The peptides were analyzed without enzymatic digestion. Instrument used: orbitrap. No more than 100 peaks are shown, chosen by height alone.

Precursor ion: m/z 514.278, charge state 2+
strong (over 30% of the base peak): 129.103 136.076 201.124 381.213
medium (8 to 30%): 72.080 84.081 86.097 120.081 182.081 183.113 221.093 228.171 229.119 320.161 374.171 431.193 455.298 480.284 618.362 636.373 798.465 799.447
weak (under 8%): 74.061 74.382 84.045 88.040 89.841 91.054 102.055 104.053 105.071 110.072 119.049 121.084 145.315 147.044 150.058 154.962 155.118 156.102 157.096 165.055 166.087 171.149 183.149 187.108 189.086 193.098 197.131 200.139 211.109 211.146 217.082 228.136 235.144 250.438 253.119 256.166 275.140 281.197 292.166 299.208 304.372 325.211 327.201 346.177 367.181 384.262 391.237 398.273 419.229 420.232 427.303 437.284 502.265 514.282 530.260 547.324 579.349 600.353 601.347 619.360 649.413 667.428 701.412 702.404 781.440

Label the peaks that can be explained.
182.08 -> y1 +Y; 253.12 -> y2 +A; 381.21 -> y3 +K; 480.28 -> y4 +V; 579.35 -> y5 +V; 636.37 -> y6 +G; 799.45 -> y7 +Y; 229.12 -> b2 +EV; 211.11 -> b2-H2O; 374.17 -> b3-H2O; 431.19 -> b4-H2O; 530.26 -> b5-H2O; 102.06 -> a1; 201.12 -> a2; 129.10 -> int(GV-CO); 157.10 -> int(GV); 193.10 -> int(YG-CO); 200.14 -> int(KA); 221.09 -> int(YG); 228.17 -> int(VK); 256.17 -> int(GVV); 299.21 -> int(VKA); 320.16 -> int(VYG); 384.26 -> int(GVVK); 419.23 -> int(VYGV); 72.08 -> immonium V; 84.05 -> immonium E-H2O; 84.08 -> immonium K-NH3; 136.08 -> immonium Y; 420.23 -> int(VYGV) M+1

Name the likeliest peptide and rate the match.
1. EVYGVVKAY, 99%